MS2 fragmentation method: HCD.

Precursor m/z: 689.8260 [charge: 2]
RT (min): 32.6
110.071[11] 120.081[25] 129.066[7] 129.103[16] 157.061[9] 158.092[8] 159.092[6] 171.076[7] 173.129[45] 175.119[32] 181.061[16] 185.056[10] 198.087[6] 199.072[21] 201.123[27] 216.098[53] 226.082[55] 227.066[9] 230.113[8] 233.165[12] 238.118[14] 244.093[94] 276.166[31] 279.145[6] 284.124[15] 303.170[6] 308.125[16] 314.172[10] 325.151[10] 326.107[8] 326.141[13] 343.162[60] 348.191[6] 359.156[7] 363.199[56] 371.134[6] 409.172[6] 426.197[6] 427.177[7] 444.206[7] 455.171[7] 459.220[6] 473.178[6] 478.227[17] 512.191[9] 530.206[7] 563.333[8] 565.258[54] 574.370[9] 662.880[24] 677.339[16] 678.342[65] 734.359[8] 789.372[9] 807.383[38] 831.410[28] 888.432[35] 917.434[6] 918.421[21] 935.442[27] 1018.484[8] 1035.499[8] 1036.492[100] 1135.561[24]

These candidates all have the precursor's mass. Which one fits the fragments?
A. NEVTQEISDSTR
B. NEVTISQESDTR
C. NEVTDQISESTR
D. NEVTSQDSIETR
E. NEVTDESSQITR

A
A count of matched b and y ions gives 13 for A, 9 for B, 9 for C, 8 for D and 8 for E.

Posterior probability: 99%
Annotated peaks: 158.092 is y1-NH3, 173.129 is VT-CO internal, 175.119 is y1, 201.123 is VT internal, 216.098 is a2, 226.082 is b2-H2O, 227.066 is b2-NH3, 230.113 is TQ internal, 244.093 is b2, 276.166 is y2, 325.151 is b3-H2O, 343.162 is b3, 359.156 is TQE internal, 363.199 is y3, 426.197 is b4-H2O, 444.206 is b4, 459.220 is y8-H2O++, 478.227 is y4, 565.258 is y5, 678.342 is y6, 789.372 is y7-H2O, 807.383 is y7, 917.434 is y8-H2O, 918.421 is y8-NH3, 935.442 is y8, 1018.484 is y9-H2O, 1036.492 is y9, 1135.561 is y10